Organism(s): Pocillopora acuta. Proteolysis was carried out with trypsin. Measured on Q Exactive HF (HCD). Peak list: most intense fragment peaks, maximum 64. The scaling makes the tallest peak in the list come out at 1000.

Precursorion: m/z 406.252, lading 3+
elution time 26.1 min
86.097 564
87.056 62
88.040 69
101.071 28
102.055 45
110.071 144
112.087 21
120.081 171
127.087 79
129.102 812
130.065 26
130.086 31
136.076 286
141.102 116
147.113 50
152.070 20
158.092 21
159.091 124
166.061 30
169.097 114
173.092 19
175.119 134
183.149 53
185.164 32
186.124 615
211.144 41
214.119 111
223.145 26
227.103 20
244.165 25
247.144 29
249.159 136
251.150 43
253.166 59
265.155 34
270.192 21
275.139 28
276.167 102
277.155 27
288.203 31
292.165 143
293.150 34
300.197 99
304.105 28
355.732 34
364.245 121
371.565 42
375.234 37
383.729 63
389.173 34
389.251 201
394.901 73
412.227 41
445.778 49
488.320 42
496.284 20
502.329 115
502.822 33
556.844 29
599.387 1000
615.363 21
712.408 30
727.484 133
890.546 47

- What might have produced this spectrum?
  NVLYKPIITR
How sure: 99%
Other candidates: n/a

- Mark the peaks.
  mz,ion
175.119,y1
276.167,y2
389.251,y3
599.387,y5
300.197,y5++
727.484,y6
364.245,y6++
890.546,y7
445.778,y7++
214.119,b2
158.092,y1-NH3
355.732,y6-NH3++
87.056,a1
186.124,a2
183.149,int. PI-CO
211.144,int. PI
249.159,int. LY-CO
277.155,int. LY
292.165,int. YK
86.097,imm. L/I
112.087,imm. R-NH3
136.076,imm. Y
Likely also present: IRPETWQSHISLR, charge 4, m/z 406.47; its peaks: b2 270.192, y2 288.203, y3 375.234, y4 488.320, b4 496.284, y6 712.408